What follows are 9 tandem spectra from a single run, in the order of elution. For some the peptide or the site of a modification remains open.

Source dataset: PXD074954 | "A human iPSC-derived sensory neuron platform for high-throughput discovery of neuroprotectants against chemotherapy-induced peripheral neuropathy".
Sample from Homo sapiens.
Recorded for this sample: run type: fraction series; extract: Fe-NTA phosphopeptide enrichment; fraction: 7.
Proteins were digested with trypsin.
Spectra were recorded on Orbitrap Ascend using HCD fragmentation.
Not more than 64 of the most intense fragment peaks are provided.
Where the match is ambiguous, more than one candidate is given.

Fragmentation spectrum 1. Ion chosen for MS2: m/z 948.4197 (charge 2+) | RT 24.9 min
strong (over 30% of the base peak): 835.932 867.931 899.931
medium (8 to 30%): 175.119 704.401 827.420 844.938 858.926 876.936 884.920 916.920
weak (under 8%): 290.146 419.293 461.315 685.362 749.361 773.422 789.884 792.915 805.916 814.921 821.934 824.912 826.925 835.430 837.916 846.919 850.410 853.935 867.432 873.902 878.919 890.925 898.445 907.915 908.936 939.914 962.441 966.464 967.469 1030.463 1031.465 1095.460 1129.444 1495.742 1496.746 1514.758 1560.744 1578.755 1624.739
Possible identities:
  (tmtpro)-RQDS(ph)M(ox)EALQM(ox)DR [very likely]
Molecular formula: C65[13C]7H124N21[15N]2O30PS2
Ions assigned: 175.119: y1, 704.401: b3, 773.422: b4-H3PO4, 461.315: b1, 939.914: precursor-NH3++, 685.362: y6-CH4SO, 749.361: y6, 290.146: y2

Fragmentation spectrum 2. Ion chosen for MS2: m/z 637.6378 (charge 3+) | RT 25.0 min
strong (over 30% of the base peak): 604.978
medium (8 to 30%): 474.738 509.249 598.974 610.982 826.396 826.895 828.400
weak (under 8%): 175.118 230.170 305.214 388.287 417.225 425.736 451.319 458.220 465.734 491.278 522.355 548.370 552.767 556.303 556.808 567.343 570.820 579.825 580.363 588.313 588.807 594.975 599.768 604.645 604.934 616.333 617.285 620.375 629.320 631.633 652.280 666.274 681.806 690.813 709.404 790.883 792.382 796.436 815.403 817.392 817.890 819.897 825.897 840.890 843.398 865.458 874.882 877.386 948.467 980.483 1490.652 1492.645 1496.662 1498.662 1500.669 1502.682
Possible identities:
  (tmtpro)-GERGEDS(ph)SEEK(tmtpro) [near certain]
Molecular formula: C62[13C]14H126N17[15N]4O33P
Ions assigned: 604.978: precursor-H3PO4+++, 474.738: b6++, 509.249: b7-H3PO4++, 451.319: y1, 796.436: y4, 617.285: b9-H3PO4++, 580.363: y2, 865.458: y5-H3PO4, 948.467: b6, 631.633: precursor-H2O+++, 552.767: b8-H3PO4++, 709.404: y3, 681.806: b10-H3PO4++, 305.214: whole tag, 491.278: b2, 417.225: b5++, 666.274: b9++, 465.734: b6-H2O++, 980.483: y6-H3PO4

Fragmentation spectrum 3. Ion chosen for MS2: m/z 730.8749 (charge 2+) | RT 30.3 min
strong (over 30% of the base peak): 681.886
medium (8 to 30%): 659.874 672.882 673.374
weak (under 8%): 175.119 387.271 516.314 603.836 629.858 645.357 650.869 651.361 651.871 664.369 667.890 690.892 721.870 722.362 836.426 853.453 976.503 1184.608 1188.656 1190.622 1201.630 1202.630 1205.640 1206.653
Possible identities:
  (tmtpro)-S(ph)TSREELVR [toss-up]
  (tmtpro)-STS(ph)REELVR [long shot]
  (tmtpro)-ST(ph)SREELVR [long shot]
Ions assigned for the first candidate: 681.886: precursor-H3PO4++, 175.119: y1, 1188.656: b8-H3PO4, 387.271: y3, 516.314: y4, 721.870: precursor-H2O++, 976.503: b6-H3PO4, 722.362: precursor-NH3++, 645.357: y5

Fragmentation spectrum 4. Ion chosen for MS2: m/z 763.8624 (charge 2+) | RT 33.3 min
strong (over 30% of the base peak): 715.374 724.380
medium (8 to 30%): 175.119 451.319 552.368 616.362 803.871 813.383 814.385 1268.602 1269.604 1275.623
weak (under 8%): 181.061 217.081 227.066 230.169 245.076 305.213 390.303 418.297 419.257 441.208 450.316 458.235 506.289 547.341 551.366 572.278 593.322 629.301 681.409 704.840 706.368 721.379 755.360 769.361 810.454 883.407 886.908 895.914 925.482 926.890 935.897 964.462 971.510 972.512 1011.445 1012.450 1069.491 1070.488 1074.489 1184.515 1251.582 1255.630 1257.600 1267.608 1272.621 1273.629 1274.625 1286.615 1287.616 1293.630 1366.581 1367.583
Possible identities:
  (tmtpro)-IES(ph)PSGNPADR [near certain]
Molecular formula: C54[13C]7H101N16[15N]2O25P
Ions assigned: 175.119: y1, 813.383: y8, 616.362: b3-H3PO4, 418.297: b1, 458.235: y4, 305.213: whole tag, 547.341: b2, 629.301: y6, 572.278: y5, 441.208: y4-NH3, 1011.445: y10-H3PO4, 1069.491: b7, 971.510: b7-H3PO4, 390.303: a1

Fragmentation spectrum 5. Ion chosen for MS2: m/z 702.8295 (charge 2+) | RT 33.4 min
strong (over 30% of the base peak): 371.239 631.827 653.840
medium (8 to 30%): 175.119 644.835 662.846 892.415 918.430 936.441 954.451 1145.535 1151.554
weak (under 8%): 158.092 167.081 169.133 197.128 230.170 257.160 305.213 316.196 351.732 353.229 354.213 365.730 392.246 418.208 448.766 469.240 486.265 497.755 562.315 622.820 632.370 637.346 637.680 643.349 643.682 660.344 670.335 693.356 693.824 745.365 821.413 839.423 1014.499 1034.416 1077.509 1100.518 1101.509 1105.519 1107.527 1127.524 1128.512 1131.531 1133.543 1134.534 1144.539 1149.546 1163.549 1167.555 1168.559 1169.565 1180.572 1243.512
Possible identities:
  (tmtpro)-STS(ph)MQDPVR [likely]
  (tmtpro)-ST(ph)SMQDPVR [long shot]
Ions assigned for the first candidate: 653.840: precursor-H3PO4++, 371.239: y3, 936.441: b6-H3PO4, 175.119: y1, 354.213: y3-NH3, 1034.416: b6, 745.365: y6, 169.133: internal PV-CO, 562.315: b3-H3PO4, 353.229: y3-H2O, 392.246: b1, 486.265: y4, 305.213: whole tag, 693.356: b4-H3PO4, 693.824: precursor-H2O++, 158.092: y1-NH3, 197.128: internal PV, 821.413: b5-H3PO4, 257.160: y2-NH3, 469.240: y4-NH3

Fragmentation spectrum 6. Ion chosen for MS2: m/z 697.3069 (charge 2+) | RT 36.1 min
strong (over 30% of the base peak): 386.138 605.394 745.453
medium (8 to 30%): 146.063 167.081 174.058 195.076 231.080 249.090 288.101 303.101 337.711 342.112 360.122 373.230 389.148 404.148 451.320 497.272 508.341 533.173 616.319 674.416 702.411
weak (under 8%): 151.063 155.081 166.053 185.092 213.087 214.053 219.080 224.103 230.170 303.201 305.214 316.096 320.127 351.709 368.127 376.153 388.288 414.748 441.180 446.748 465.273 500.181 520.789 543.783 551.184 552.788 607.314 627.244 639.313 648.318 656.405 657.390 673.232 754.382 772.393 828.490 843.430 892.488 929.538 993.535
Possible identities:
  (ac)-METM(ox)AS(ph)PGK(tmtpro) [near certain]
Molecular formula: C48[13C]7H94N11[15N]2O22PS2
Ions assigned: 605.394: y3, 745.453: y5-H3PO4, 386.138: b3-H2O, 508.341: y2, 674.416: y4-H3PO4, 451.320: y1, 373.230: y5-H3PO4++, 533.173: b4-H2O, 404.148: b3, 337.711: y4-H3PO4++, 174.058: b1, 497.272: y7-H3PO4++, 146.063: a1, 249.090: internal TM(ox), 303.101: b2, 231.080: internal TM(ox)-H2O, 446.748: y6-H3PO4++, 843.430: y5, 772.393: y4, 754.382: y4-H2O, 219.080: internal M(ox)A, 892.488: y6-H3PO4, 648.318: precursor-H3PO4++, 155.081: internal PG, 320.127: internal TM(ox)A, 305.214: whole tag, 551.184: b4, 993.535: y7-H3PO4, 376.153: a3

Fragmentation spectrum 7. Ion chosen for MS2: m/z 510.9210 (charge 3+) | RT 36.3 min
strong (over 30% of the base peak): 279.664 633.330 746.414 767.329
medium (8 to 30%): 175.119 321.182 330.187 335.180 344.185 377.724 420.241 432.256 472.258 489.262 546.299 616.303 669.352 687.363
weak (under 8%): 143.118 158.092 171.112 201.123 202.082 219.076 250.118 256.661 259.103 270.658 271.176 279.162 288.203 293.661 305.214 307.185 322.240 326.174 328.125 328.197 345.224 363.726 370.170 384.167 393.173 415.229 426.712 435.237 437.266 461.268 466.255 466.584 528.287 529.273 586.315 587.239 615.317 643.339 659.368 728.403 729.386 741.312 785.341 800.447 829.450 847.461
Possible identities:
  (tmtpro)-DS(ph)PTLSNSGIR [near certain]
Molecular formula: C54[13C]7H105N16[15N]2O25P
Ions assigned: 633.330: y6, 746.414: y7, 767.329: b4-H2O, 546.299: y5, 687.363: b4-H3PO4, 489.262: b2-H3PO4, 432.256: y4, 175.119: y1, 616.303: y6-NH3, 420.241: b1, 847.461: y8, 345.224: y3, 615.317: y6-H2O, 529.273: y5-NH3, 586.315: b3-H3PO4, 587.239: b2, 202.082: internal SN, 729.386: y7-NH3, 728.403: y7-H2O, 415.229: y4-NH3, 158.092: y1-NH3, 305.214: whole tag, 829.450: y8-H2O, 328.197: y3-NH3, 171.112: internal GI, 201.123: internal LS, 800.447: b5-H3PO4, 271.176: y2-NH3, 785.341: b4, 288.203: y2, 259.103: internal NSG, 528.287: y5-H2O, 143.118: internal GI-CO

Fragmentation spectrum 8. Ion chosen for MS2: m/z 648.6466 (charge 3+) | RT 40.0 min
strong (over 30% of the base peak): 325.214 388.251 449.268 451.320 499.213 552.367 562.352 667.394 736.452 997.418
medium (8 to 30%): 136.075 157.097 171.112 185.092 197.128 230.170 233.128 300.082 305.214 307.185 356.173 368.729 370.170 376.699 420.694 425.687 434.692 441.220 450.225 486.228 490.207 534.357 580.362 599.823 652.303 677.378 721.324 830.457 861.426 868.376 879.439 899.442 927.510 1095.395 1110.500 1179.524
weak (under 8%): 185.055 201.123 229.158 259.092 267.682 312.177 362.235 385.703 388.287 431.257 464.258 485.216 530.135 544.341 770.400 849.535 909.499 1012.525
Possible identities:
  (tmtpro)-T(ph)PS(ph)SEEISPTK(tmtpro) [likely]
  (tmtpro)-T(ph)PSS(ph)EEISPTK(tmtpro) [long shot]
Ions assigned for the first candidate: 451.320: y1, 736.452: y4, 325.214: y3++, 552.367: y2, 997.418: b6-H3PO4, 1095.395: b6, 486.228: b1, 534.357: y2-H2O, 305.214: whole tag, 652.303: b3-H3PO4, 368.729: y4++, 868.376: b5-H3PO4, 1110.500: b7-H3PO4, 267.682: y2-H2O++, 849.535: y5

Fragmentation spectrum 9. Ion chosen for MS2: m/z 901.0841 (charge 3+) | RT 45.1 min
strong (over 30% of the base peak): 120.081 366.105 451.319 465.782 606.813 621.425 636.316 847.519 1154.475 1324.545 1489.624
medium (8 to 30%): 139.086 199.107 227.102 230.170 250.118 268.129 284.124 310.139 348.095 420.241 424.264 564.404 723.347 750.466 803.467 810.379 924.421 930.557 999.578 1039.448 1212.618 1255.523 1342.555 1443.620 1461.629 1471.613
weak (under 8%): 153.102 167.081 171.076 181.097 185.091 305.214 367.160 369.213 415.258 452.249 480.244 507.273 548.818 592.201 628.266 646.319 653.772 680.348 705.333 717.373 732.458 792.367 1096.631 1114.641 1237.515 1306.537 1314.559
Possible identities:
  (tmtpro)-DSESSNDDTSFPST(ph)PEGIK(tmtpro) [very likely]
Molecular formula: C98[13C]14H176N23[15N]4O47P
Ions assigned: 847.519: y5, 451.319: y1, 621.425: y3, 465.782: y6-H3PO4++, 606.813: y8++, 1324.545: b10-H2O, 120.081: immonium F, 1489.624: b11, 636.316: b3, 366.105: internal PST(ph), 1154.475: b8, 1471.613: b11-H2O, 930.557: y6-H3PO4, 1342.555: b10, 1039.448: b7, 424.264: y5++, 723.347: b4, 420.241: b1, 1461.629: a11, 348.095: internal PST(ph)-H2O, 564.404: y2, 1255.523: b9, 750.466: y4, 1212.618: y8, 810.379: b5, 924.421: b6, 227.102: internal PE, 199.107: internal PE-CO, 284.124: internal PEG, 1114.641: y8-H3PO4, 507.273: b2, 732.458: y4-H2O, 792.367: b5-H2O, 705.333: b4-H2O, 1314.559: a10, 680.348: y9++, 185.091: internal PS, 305.214: whole tag, 167.081: internal PS-H2O, 592.201: internal PST(ph)PE, 1237.515: b9-H2O, 415.258: y5-H2O++